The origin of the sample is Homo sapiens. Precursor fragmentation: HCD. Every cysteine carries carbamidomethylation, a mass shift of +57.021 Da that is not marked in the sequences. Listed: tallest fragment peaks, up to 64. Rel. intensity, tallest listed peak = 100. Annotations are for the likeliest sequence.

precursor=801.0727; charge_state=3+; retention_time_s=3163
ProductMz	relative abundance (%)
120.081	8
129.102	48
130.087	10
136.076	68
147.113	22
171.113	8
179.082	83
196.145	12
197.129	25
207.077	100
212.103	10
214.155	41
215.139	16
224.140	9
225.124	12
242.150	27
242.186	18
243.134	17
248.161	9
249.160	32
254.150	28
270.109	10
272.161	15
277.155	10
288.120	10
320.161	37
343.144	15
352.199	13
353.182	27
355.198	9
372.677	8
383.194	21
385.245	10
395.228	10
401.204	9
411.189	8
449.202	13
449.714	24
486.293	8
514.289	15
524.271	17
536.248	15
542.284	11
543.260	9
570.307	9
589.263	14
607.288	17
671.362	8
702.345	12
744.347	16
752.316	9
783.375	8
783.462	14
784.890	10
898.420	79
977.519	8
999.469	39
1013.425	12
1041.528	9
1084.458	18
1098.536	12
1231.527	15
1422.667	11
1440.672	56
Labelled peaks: y(1)-H2O at 129.102; y(1)-NH3 at 130.087; immonium Y at 136.076; y(1) at 147.113; a(1) at 179.082; internal-TL-H2O at 197.129; b(1) at 207.077; internal-PN at 212.103; internal-TL at 215.139; internal-LE-H2O at 225.124; internal-LK at 242.186; internal-LE at 243.134; internal-GTL-H2O at 254.150; internal-EGT-H2O at 270.109; internal-GTL at 272.161; internal-EGT at 288.120; b(2) at 320.161; internal-PNM at 343.144; internal-VTPG at 355.198; y(6)(2+) at 372.677; internal-GTLL at 385.245; internal-LEGT at 401.204; b(3) at 449.202; y(8)(2+) at 449.714; y(4) at 536.248; internal-PNMVT at 543.260; b(5)-H2O at 589.263; y(5) at 607.288; b(6)-H2O at 702.345; y(6) at 744.347; y(14)(2+) at 784.890; y(8) at 898.420; y(9) at 999.469; y(19)(2+) at 1041.528; y(10) at 1098.536; y(13)-H2O at 1422.667; y(13) at 1440.672
Plausible peptides:
  (carb)-YLEGTLLKPNMVTPGHACTQK, 0.99
Mods: carbamylation on the N-terminus | Theoretical neutral mass: 2400.1930 Da | Precursor mass error: +1.4 ppm | Intensity explained: 70% | Cleavages seen: 12 of 20 | Measured neutral mass: 2400.196 Da